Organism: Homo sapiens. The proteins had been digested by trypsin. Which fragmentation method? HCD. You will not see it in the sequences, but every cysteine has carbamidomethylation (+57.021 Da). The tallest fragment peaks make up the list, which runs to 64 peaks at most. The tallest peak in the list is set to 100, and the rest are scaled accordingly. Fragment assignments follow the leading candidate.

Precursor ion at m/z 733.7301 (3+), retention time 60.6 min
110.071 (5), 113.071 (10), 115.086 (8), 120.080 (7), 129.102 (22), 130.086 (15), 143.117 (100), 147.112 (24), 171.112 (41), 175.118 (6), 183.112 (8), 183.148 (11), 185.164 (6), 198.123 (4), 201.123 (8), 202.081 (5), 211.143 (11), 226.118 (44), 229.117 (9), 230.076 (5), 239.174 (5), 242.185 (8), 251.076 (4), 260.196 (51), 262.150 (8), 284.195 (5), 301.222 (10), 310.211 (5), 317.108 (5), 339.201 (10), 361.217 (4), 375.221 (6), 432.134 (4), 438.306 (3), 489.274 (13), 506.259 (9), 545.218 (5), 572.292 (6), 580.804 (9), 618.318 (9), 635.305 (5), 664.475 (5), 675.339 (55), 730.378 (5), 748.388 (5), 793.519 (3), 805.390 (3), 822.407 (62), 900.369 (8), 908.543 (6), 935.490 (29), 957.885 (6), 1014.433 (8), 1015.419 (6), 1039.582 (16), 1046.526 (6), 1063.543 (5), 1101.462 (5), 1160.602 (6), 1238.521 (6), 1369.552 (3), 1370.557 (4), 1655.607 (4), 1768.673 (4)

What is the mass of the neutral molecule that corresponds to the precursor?
From (m/z − 1.00728) × 3 we get 2198.168 Da.

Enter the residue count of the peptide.
The peptide is 19 residues long.

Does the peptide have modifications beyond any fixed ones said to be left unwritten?
None to report.

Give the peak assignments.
[(120.08, "F immonium"), (175.12, "y1"), (183.15, "a2"), (211.14, "b2"), (262.15, "y2"), (310.21, "b3"), (339.20, "internal PQI"), (361.22, "y3"), (438.31, "b4"), (489.27, "y4"), (572.29, "y10-NH3²⁺"), (580.80, "y10²⁺"), (618.32, "y5"), (664.48, "b6"), (675.34, "y6"), (793.52, "b7"), (822.41, "y7"), (908.54, "b8"), (935.49, "y8"), (1039.58, "b9"), (1046.53, "y9-NH3"), (1063.54, "y9"), (1160.60, "y10")]

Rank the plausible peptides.
PLVKLLEDMPQIFGEQVSR, 99%